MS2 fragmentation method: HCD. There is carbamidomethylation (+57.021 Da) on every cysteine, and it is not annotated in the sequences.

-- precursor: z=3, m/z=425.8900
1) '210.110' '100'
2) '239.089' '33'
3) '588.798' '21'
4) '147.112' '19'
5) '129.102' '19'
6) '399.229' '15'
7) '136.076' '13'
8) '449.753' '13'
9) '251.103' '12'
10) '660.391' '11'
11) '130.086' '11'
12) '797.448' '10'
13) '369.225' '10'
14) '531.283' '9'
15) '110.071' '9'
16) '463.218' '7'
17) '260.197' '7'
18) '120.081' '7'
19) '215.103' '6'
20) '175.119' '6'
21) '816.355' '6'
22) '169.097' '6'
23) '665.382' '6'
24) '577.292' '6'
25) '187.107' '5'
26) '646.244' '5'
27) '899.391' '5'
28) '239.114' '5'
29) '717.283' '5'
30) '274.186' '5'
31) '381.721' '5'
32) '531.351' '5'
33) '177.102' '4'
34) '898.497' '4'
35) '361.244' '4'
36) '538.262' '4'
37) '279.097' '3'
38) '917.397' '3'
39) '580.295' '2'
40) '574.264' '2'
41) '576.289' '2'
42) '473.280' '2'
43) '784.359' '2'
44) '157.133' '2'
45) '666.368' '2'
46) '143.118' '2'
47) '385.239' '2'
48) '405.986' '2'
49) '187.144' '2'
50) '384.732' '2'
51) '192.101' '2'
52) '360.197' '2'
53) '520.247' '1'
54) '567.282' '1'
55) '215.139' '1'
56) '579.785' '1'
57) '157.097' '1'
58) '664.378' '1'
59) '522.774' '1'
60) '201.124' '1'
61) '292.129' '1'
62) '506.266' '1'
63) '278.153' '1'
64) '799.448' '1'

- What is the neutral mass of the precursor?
  By the relation M = (m/z − 1.00728) × 3, M is 1274.648 Da.

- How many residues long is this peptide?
  Number of residues: 11.

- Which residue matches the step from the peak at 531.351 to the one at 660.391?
  The gap equals 129.040 and corresponds to glutamate (E), which has a residue mass of 129.043.

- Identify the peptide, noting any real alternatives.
  VDYTHEAVTIK (confidence 0.99)

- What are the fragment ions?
  immonium H = 110.071; y1-H2O = 129.102; y1-NH3 = 130.086; immonium Y = 136.076; y1 = 147.112; a2 = 187.107; b2 = 215.103; y2 = 260.197; y3 = 361.244; y7^2 = 399.229; y8^2 = 449.753; y9-NH3^2 = 522.774; y9^2 = 531.283; y5 = 531.351; y10^2 = 588.798; y6 = 660.391; y7 = 797.448; b7 = 816.355; y8 = 898.497

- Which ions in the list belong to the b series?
  b2 and b7.